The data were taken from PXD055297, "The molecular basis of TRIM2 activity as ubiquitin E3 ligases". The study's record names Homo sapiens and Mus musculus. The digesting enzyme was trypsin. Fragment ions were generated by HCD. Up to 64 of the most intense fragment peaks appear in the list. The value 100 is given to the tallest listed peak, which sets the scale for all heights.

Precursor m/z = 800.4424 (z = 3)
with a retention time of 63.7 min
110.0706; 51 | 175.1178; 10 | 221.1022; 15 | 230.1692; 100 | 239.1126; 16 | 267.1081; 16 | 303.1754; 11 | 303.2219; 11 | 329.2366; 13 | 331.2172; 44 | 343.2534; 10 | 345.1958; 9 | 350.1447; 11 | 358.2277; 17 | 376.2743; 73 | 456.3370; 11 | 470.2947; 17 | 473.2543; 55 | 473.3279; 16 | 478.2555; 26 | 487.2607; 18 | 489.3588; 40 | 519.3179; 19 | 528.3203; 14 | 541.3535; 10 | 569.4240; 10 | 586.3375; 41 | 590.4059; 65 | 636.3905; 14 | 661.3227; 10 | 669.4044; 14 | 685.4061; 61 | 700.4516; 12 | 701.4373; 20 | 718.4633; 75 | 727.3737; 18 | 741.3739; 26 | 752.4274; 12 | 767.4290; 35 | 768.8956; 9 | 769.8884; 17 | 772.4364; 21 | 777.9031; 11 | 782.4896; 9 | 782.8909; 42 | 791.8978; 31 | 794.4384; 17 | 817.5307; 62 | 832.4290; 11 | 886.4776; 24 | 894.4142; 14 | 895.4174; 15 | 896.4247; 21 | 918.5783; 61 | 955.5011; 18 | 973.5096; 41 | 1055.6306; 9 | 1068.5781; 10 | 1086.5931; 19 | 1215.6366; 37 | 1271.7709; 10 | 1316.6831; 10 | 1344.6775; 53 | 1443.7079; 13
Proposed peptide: (tmt)-QDIVSNSLEEHTVQTLK(tmt) (99%)
Monoisotopic mass: 2398.3109 Da
Explained intensity: 73%
Protein match: Histone-lysine N-methyltransferase SETD2 (Setd2, E9Q5F9)
Order taken from the database: none
Fragment assignments:
376.27: y1
489.36: y2
590.41: y3
718.46: y4
817.53: y5
918.58: y6
1055.63: y7
528.32: y7++
358.23: b1
473.25: b2
586.34: b3
685.41: b4
772.44: b5
886.48: b6
973.51: b7
1086.59: b8
1215.64: b9
1344.68: b10
741.37: b11++
791.90: b12++
700.45: y4-H2O
701.44: y4-NH3
519.32: y7-H2O++
955.50: b7-H2O
1068.58: b8-H2O
782.89: b12-H2O++
832.43: b13-H2O++
1316.68: a10
794.44: prec-H2O+++
221.10: int HT-H2O
239.11: int HT
267.11: int EH
110.07: imm(H)
230.17: whole tag